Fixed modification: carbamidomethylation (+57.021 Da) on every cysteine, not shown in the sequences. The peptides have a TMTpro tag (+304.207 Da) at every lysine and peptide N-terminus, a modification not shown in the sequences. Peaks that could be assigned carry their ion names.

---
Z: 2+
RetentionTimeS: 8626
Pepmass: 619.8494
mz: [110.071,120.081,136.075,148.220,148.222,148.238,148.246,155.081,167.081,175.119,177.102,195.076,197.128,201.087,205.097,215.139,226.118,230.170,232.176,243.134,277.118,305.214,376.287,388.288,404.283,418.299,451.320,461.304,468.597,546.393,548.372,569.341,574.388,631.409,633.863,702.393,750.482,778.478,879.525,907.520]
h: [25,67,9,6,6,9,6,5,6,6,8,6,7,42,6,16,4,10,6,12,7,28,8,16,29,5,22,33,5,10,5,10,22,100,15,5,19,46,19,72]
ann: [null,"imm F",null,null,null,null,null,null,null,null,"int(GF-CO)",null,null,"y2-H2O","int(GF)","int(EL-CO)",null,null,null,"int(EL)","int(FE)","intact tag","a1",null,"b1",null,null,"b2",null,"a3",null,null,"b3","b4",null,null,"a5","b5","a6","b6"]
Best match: VGLGFELEA
Estimated probability: 99%
Mods: only the fixed ones; Monoisotopic mass: 1237.6879 Da; Error: -2.9 ppm; Intensity explained: 74%; Organism: Homo sapiens; Measured neutral mass: 1237.684 Da; Residues the ladder does not order: L7-A9

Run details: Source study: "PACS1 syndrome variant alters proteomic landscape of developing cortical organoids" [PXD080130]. The sample was taken from Homo sapiens. Sample details: material: cortical organoids. Protein digestion was performed with trypsin. The spectra come from Orbitrap Fusion Lumos, and fragmentation was by HCD.